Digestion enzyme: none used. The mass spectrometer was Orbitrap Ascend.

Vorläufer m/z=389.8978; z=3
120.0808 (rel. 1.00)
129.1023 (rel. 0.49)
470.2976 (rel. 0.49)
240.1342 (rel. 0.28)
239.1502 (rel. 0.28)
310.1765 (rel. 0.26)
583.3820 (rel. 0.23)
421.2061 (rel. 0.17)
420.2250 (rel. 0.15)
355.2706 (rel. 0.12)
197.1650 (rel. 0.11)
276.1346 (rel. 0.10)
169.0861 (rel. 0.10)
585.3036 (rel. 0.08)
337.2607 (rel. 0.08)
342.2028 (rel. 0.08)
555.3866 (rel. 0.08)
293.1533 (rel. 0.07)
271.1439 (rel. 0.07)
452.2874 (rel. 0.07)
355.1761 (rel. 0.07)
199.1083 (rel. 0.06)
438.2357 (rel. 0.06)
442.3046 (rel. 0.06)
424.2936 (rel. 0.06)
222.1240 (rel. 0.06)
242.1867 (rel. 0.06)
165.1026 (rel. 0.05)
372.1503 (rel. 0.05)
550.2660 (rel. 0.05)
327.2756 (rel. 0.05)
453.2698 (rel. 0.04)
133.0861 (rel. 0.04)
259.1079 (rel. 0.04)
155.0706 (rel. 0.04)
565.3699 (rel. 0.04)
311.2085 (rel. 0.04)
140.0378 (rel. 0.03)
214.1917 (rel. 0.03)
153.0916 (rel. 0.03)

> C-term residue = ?
Tyrosine [Y].

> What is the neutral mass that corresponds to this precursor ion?
In daltons, 1166.672, from (m/z − 1.00728) × 3.

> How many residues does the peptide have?
The peptide has 9 residues.

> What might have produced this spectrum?
KLIDIFQKY [near certain]

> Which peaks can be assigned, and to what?
imm F: 120.0808
a2: 214.1917
b2: 242.1867
int FQ: 276.1346
y4^2+: 293.1533
y2: 310.1765
a3: 327.2756
b3-18: 337.2607
int LID: 342.2028
b3: 355.2706
y3-18: 420.2250
y3-17: 421.2061
y3: 438.2357
a4: 442.3046
b4-18: 452.2874
b4-17: 453.2698
b4: 470.2976
a5: 555.3866
b5-18: 565.3699
b5: 583.3820
y4: 585.3036

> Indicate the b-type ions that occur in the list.
b2, b3, b4 and b5.

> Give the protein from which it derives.
Cyclic GMP-AMP phosphodiesterase SMPDL3A (SMPDL3A, Q92484), residues 274 to 282.

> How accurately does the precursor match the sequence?
m/z (calc) = 389.8973; error = +1.4 ppm.